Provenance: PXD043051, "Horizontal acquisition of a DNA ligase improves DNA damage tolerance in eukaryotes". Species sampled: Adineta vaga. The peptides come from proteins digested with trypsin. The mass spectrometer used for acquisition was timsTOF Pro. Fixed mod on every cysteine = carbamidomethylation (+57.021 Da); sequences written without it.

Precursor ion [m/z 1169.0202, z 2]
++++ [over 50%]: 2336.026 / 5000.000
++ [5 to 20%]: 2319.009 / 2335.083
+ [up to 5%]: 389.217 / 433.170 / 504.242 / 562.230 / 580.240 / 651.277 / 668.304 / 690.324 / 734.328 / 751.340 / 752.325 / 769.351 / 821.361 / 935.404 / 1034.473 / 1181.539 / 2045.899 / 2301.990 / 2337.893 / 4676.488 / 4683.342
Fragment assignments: y4 = 389.217, y5 = 504.242, y6 = 690.324, y7 = 821.361, y8 = 935.404, y9 = 1034.473, y10 = 1181.539, y20 = 2045.899, b6 = 668.304, b7 = 769.351, b4-NH3 = 433.170, b5-NH3 = 580.240, b6-NH3 = 651.277, b7-H2O = 751.340, b7-NH3 = 752.325
Assignment: QYGTFATGGSDAFVNMWDGANK
Estimated confidence: highly likely
Theoretical neutral mass: 2336.0168 Da
Matched intensity: 12%
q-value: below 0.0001
Observed mass: 2336.026 Da